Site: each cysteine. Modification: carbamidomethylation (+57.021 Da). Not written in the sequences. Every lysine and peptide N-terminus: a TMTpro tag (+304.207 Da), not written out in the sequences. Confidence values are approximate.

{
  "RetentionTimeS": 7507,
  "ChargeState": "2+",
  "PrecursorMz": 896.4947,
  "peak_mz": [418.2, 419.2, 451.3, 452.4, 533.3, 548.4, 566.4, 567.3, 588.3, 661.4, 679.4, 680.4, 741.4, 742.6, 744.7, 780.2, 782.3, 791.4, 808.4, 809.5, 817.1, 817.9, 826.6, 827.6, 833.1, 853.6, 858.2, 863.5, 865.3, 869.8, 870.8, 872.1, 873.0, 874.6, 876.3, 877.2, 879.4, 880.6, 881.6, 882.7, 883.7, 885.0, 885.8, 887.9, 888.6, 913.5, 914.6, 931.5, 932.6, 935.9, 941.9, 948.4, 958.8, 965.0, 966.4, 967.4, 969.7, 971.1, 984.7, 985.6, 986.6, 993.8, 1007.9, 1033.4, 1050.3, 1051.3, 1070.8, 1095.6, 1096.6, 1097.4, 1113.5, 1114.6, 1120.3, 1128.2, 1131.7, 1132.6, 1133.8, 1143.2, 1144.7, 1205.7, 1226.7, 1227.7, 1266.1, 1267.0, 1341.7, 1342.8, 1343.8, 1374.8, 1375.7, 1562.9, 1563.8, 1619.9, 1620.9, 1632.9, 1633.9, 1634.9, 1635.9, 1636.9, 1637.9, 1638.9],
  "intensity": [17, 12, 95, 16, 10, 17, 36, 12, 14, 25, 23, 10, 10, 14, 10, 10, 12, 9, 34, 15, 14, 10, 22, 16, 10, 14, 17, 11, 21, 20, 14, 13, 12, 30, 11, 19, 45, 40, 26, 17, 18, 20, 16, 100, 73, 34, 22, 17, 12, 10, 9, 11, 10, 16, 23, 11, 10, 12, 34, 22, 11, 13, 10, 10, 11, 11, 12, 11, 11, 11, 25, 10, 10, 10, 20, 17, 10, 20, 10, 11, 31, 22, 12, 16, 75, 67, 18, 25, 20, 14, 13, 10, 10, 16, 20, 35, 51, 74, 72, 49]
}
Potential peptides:
* NNQFASFIDK: 99%
Elemental formula: C69[13C]14H128N16[15N]4O23
Calculated monoisotopic mass: 1790.9812 Da
Mass error: -3.6 ppm
Explained intensity: 41%
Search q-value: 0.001
Precursor neutral mass: 1790.975 Da
Cleavage: one end was not made by the enzyme
Ions assigned:
- 451.3: y1
- 566.4: y2
- 679.4: y3
- 826.6: y4
- 913.5: y5
- 984.7: y6
- 1131.7: y7
- 419.2: b1
- 533.3: b2
- 661.4: b3
- 808.4: b4
- 879.4: b5
- 966.4: b6
- 1113.5: b7
- 1226.7: b8
- 1341.7: b9
- 548.4: y2-H2O
- 791.4: b4-NH3
- 948.4: b6-H2O
- 1095.6: b7-H2O
- 887.9: prec-H2O++
- 452.4: y1 iso1
- 567.3: y2 iso1
- 680.4: y3 iso1
- 914.6: y5 iso1
- 967.4: b6 iso1
- 985.6: y6 iso1
- 1132.6: y7 iso1
- 1227.7: b8 iso1
- 1342.8: b9 iso1

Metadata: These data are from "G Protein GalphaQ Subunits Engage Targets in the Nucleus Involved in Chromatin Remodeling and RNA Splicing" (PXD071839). The sample analysed here came from Homo sapiens. Recorded for this sample: strain: HEK293A; material: cells; extract: streptavidin pulldown of biotinylated proteins; multiplexed conditions: Galphaq(Q209L)-TurboID, Galphaq(wild type)-TurboID, TurboID-CaaX control. Proteolytic enzyme: trypsin. MS2 spectra: CID, acquired on Orbitrap Fusion. Low-resolution MS/MS; allow 0.5 m/z on fragment masses.